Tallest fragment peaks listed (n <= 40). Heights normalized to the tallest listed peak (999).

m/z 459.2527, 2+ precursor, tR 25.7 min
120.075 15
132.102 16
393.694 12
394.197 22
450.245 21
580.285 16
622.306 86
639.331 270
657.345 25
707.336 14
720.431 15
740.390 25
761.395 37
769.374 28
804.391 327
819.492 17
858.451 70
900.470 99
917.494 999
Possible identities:
1. RPRGGDFL [confident]
Theoretical neutral mass: 916.4879 Da
Mass error: +3.2 ppm
Matched intensity: 70%
Backbone bonds with an ion: 4 of 7
Protein: Copper homeostasis protein cutC homolog (CUTC, Q9NTM9)
Species: Homo sapiens
Order taken from the database: P2-G5
Fragment annotation:
120.075 15 unknown
132.102 16 y1
393.694 12 unknown
394.197 22 y3
450.245 21 p-H2O²⁺
580.285 16 unknown
622.306 86 b6-NH3
639.331 270 b6
657.345 25 unknown
707.336 14 unknown
720.431 15 unknown
740.390 25 unknown
761.395 37 y7
769.374 28 b7-NH3
804.391 327 unknown
819.492 17 unknown
858.451 70 unknown
900.470 99 unknown
917.494 999 p

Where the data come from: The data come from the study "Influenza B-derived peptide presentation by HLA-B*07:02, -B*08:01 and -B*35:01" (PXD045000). The sample was taken from Homo sapiens. Conditions of this sample: strain: C1R.B*07:02; material: B-lymphoblastoid cells; genotype: transfected with HLA-B*07:02; treatment: uninfected; extract: HLA class I peptides immunopurified with W6/32 antibody; fraction: pool 5. Which protease was used? None; the peptides were measured undigested. Analysis was carried out on Q Exactive.